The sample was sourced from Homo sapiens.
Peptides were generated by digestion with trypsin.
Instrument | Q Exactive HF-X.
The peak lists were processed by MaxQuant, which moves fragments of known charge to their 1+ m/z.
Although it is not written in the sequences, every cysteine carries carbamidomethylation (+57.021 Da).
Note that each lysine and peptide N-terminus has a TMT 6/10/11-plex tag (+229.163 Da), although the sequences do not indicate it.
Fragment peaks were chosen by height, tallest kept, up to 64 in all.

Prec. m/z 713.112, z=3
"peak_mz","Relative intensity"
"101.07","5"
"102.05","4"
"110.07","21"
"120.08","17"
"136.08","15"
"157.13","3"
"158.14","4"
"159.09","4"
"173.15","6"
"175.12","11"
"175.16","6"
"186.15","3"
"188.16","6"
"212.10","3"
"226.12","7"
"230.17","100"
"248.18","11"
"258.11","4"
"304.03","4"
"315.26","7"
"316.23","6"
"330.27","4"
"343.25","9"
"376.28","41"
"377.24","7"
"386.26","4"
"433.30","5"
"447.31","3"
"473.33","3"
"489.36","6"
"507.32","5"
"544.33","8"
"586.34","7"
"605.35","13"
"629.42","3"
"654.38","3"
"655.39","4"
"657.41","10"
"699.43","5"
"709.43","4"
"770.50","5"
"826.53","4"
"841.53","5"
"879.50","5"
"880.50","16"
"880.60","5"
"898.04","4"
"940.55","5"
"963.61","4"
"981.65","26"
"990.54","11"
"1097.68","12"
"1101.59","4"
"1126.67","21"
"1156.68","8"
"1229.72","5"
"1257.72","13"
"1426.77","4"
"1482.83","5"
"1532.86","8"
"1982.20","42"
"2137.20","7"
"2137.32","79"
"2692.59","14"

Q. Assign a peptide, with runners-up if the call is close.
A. {"IGGSILASLDTFKK": "99%"}

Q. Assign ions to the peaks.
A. 120.08 immonium F, 230.17 tag ion, 315.26 a_1, 343.25 b_1, 376.28 y_1, 544.33 b_4, 629.42 a_5, 657.41 b_5, 770.50 b_6, 841.53 b_7, 880.60 y_3, 898.04 y_13²⁺, 981.65 y_4, 1156.68 b_10, 1257.72 b_11, 2137.32 prec

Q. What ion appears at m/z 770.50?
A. m/z 770.50 corresponds to b_6, i.e. the first 6 residues (IGGSIL), charge 1+.